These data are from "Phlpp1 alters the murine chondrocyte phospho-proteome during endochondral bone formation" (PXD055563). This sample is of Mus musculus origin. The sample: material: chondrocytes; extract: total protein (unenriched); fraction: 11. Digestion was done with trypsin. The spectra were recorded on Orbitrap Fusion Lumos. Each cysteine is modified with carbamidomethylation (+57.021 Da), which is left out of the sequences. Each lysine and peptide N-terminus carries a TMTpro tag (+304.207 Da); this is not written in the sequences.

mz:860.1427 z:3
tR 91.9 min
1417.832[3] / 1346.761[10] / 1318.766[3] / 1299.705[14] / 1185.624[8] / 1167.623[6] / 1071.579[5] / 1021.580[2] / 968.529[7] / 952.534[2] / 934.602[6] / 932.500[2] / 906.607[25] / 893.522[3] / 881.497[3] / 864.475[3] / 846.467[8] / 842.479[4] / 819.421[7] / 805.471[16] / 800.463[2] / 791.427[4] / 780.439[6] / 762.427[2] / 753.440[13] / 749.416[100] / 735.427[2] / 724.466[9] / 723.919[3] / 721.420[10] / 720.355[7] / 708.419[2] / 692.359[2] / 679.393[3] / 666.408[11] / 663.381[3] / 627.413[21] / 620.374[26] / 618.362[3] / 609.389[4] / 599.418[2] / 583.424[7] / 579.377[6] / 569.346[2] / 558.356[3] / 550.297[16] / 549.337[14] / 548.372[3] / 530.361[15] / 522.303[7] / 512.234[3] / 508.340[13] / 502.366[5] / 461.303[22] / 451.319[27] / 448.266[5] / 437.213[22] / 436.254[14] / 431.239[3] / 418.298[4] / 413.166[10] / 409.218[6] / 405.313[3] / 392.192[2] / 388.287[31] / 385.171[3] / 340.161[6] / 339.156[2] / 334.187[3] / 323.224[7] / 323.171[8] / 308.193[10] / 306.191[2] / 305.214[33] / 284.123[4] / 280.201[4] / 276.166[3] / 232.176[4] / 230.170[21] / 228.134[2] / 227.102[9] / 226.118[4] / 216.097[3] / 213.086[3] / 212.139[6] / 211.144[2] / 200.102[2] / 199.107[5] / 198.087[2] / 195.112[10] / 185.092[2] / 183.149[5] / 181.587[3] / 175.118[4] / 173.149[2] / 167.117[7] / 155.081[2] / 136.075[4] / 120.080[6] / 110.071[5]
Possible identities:
- MLAEPPQNLIAQSQSGTGK 0.99
Modified residues: only the fixed ones; Chemical formula: C99[13C]14H190N26[15N]4O35S; Monoisotopic mass: 2577.4082 Da; Bonds covered: 15 of 18; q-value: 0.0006; Cleavage: one end was not made by the enzyme; Residues the ladder does not order: P6-Q7, A11-Q12
What each peak is:
- int. GTG-H2O, 198.087
- int. GTG, 216.097
- intact tag, 305.214
- int. PPQ, 323.171
- int. PQN, 340.161
- b1, 436.254
- int. PPQN, 437.213
- y1, 451.319
- y2, 508.340
- b2, 549.337
- int. PPQNL, 550.297
- y3, 609.389
- b3, 620.374
- int. PPQNLI, 663.381
- y4, 666.408
- a4, 721.420
- y5-H2O, 735.427
- b4, 749.416
- y5, 753.440
- b5, 846.467
- y6-NH3, 864.475
- y6, 881.497
- y7, 968.529
- b7, 1071.579
- y9, 1167.623
- b8, 1185.624